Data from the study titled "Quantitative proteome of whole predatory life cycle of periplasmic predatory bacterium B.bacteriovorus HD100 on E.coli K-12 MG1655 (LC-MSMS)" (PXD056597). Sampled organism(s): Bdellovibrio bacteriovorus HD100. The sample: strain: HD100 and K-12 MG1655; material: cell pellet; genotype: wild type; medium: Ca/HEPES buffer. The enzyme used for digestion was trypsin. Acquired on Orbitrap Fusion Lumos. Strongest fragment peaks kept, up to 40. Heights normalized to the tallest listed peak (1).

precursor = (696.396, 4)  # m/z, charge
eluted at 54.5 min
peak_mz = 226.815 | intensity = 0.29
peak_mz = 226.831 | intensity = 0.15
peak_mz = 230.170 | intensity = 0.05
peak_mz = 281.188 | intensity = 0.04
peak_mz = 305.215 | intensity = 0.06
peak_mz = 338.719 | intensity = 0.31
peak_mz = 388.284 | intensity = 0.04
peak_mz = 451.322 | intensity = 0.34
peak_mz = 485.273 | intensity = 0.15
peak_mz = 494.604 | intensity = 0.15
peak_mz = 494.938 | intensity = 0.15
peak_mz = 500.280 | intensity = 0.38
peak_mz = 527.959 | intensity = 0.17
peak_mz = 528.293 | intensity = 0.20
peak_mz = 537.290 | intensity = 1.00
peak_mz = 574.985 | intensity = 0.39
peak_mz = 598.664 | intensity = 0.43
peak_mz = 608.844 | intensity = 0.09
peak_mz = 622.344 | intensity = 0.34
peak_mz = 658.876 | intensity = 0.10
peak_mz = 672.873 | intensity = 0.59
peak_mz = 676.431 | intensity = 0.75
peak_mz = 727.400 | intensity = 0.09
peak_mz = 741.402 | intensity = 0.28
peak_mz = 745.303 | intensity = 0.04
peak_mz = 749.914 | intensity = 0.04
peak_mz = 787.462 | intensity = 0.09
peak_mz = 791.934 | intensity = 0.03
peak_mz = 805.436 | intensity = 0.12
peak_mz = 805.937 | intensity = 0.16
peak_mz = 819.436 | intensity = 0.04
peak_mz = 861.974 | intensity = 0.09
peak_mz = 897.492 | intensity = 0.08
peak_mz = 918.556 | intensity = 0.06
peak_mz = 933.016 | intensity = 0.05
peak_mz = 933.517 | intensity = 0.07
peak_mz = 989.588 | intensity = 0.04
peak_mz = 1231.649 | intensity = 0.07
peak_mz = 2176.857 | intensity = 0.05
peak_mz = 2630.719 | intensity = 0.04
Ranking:
#1 [TMTpro]-K[TMTpro]YSDNQHQLAALEPQK[TMTpro], probability 99%
Mods: a TMTpro tag on the N-terminus, a TMTpro tag on K1 and a TMTpro tag on K16
Molecular formula: C105[13C]21H203N27[15N]6O36
Theoretical neutral mass: 2781.5595 Da
Intensity explained: 74%
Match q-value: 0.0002
Explained peaks:
537.290: b8+++
676.431: y3+
672.873: b6++
598.664: b10+++
574.985: b9+++
622.344: b11+++
451.322: y1+
338.719: y3++
741.402: b7++
805.937: b8++ 13C
494.938: b7+++ 13C
494.604: b7+++
805.436: b8++
787.462: y4-H2O+
608.844: b5++
861.974: b9++
897.492: b10++
933.517: b11++ 13C
305.215: tag ion
918.556: y5+
933.016: b11++
989.588: y6+